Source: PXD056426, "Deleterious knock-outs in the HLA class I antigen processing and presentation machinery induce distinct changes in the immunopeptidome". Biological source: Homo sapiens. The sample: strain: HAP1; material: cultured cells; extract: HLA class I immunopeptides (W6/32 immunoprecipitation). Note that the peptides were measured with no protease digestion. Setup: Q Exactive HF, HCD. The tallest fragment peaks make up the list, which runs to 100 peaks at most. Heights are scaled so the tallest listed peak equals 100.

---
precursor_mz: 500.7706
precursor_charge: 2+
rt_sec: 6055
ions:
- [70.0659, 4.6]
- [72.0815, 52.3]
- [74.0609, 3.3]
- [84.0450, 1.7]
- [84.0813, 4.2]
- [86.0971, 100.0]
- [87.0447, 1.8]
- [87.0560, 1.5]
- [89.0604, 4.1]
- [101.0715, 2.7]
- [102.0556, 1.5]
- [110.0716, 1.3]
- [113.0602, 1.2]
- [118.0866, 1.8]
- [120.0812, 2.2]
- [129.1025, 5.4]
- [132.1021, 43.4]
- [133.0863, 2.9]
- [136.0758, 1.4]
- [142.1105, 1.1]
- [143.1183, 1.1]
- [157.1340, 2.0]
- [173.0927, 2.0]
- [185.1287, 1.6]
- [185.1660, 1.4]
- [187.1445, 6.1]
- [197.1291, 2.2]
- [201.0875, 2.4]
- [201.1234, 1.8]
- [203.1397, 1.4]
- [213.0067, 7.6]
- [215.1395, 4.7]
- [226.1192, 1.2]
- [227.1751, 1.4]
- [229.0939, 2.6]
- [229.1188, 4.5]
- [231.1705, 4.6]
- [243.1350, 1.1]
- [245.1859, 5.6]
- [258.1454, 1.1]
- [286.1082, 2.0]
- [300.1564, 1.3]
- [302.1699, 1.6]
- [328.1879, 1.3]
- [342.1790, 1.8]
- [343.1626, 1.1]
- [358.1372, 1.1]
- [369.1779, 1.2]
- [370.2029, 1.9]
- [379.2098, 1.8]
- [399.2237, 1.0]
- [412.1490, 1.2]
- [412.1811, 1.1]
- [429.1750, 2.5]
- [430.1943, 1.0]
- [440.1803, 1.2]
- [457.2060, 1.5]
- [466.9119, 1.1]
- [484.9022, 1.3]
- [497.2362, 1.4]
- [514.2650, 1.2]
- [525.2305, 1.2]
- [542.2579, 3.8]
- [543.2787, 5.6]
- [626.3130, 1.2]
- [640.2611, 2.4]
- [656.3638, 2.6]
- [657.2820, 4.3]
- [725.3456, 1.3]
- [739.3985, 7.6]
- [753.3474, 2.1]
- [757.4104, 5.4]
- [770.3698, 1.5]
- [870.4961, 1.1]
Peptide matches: {"AENNIDLVL": "99%"}
Modified residues: none; Molecular formula: C43H73N11O16; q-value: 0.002; From protein: Lipid scramblase CLPTM1L (CLPTM1L, Q96KA5); Protein positions: 67-75; Stretches of unproven order: A1-E2
Peak annotations:
y1	132.1021
y2	231.1705
b2	201.0875
b4	429.1750
b5	542.2579
b6	657.2820
b7	770.3698
b4-NH3	412.1490
b5-NH3	525.2305
b6-NH3	640.2611
b7-NH3	753.3474
a2	173.0927
a5	514.2650
int. ID-CO	201.1234
int. NN	229.0939
int. ID	229.1188
int. DLV	328.1879
int. NNI	342.1790
int. NID	343.1626
int. ENN	358.1372
int. NNID	457.2060
imm V	72.0815
imm E-H2O	84.0450
imm L/I	86.0971
imm N	87.0560
imm E	102.0556